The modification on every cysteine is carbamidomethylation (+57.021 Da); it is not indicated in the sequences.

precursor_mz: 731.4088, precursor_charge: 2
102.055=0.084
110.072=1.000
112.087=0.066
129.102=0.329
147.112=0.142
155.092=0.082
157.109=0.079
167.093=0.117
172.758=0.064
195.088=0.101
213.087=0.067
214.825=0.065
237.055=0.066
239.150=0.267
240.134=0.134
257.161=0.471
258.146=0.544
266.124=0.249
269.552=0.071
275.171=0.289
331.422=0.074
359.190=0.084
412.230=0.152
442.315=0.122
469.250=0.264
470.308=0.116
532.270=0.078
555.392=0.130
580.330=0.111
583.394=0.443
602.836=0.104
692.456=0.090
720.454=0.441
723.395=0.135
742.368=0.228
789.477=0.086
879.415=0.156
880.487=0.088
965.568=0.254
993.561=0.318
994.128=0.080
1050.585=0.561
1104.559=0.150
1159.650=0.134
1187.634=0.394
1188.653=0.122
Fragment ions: {"y1": 147.112, "y2": 275.171, "y3": 412.230, "y4": 469.250, "y6": 742.368, "y7": 879.415, "b4": 470.308, "b5": 583.394, "b6": 720.454, "b7": 880.487, "b8": 993.561, "b9": 1050.585, "b10": 1187.634, "y1-H2O": 129.102, "y2-H2O": 257.161, "y2-NH3": 258.146, "a4": 442.315, "a6": 692.456, "a8": 965.568, "a10": 1159.650, "GH-CO internal": 167.093, "GH internal": 195.088, "HQ internal": 266.124, "imm H": 110.072, "imm R-NH3": 112.087}
Sequence: RLSIIHCLGHQK
Probability correct: 0.99
Modifications: only the fixed ones | Calculated mass: 1460.8034 Da | Precursor error: -0.3 ppm | Observed mass: 1460.803 Da | Stretches of unproven order: R1-I4

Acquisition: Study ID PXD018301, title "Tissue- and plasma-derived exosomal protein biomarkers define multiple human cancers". The study's record names Homo sapiens and Mus musculus. Recorded for this sample: strain: Pan02 (pancreatic cancer cell line); material: exosomes from cell culture supernatant; extract: sequential ultracentrifugation, tryptic digest. The digesting enzyme was trypsin. Fragmentation: HCD.